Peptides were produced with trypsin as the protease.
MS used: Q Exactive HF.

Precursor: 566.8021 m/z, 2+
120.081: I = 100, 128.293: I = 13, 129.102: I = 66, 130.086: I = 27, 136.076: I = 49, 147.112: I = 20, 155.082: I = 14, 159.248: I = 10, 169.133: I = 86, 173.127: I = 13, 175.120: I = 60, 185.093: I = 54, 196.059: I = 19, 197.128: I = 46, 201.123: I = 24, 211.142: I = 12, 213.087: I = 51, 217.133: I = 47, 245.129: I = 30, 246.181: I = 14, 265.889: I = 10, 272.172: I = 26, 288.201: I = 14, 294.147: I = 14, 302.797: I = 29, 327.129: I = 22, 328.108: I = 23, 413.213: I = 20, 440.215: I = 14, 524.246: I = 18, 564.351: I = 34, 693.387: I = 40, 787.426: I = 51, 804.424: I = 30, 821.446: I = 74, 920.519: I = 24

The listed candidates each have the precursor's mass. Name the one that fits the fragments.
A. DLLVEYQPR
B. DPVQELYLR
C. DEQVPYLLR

Option B, DPVQELYLR. Matched fragment ions of the b and y series: 2 for A, 8 for B and 3 for C.

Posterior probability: 99%
Peak labels: 136.076 -> immonium Y, 175.120 -> y1, 185.093 -> a2, 213.087 -> b2, 288.201 -> y2, 294.147 -> b3-H2O, 440.215 -> b4, 564.351 -> y4, 693.387 -> y5, 804.424 -> y6-NH3, 821.446 -> y6, 920.519 -> y7